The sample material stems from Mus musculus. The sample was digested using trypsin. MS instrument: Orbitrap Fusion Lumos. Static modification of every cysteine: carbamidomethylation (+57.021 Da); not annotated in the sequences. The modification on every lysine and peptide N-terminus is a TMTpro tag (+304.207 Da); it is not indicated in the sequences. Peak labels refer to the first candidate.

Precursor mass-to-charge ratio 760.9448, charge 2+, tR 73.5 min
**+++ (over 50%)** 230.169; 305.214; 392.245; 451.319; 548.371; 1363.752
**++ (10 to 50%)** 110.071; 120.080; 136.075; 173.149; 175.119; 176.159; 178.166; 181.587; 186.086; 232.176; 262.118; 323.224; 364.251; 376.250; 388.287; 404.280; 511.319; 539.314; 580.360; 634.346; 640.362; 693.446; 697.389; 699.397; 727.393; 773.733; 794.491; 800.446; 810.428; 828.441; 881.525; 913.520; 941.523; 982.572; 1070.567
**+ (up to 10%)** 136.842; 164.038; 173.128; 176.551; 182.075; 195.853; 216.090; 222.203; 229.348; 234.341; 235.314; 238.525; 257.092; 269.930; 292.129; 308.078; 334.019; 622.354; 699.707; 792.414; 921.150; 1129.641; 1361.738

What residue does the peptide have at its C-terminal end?
The residue is lysine (K).

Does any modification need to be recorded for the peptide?
No.

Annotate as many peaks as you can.
451.319 y1, 580.360 y2, 693.446 y3, 794.491 y4, 881.525 y5, 982.572 y6, 1129.641 y7, 392.245 b1, 539.314 b2, 640.362 b3, 727.393 b4, 828.441 b5, 941.523 b6, 1070.567 b7, 622.354 b3-H2O, 810.428 b5-H2O, 364.251 a1, 511.319 a2, 699.397 a4, 800.446 a5, 120.080 Imm-F, 305.214 intact tag

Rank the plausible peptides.
1) SFTSTLEK | 99%

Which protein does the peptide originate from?
Uncharacterized protein KIAA2013 (Kiaa2013, Q91X21), residues 231 to 238.